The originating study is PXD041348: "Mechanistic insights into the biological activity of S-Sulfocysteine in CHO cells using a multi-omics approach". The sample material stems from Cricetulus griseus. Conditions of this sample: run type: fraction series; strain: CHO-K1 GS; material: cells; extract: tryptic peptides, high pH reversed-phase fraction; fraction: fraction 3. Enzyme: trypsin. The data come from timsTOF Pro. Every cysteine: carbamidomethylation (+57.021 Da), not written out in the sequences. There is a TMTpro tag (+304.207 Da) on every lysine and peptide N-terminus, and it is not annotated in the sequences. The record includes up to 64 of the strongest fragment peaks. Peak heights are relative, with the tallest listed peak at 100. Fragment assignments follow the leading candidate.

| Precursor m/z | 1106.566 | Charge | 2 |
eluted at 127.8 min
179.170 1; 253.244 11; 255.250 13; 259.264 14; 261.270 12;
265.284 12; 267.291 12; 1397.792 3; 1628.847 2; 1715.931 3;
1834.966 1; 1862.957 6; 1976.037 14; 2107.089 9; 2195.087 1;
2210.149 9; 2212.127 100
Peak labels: b7 (1397.792), b9 (1628.847), b11 (1862.957), b12 (1976.037), b13 (2107.089), a11 (1834.966), parent (2212.127)
Likeliest peptide: AFTKPEDACSFIMS (90%)
Modified residues: only the fixed ones
Chemical formula: C86[13C]14H156N18[15N]4O29S2
Monoisotopic mass: 2211.1201 Da
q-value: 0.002
Neutral mass: 2211.117 Da
Termini: one end was not made by the enzyme
Order not fixed by the main ion series: A1-D7, A8-C9, S10-F11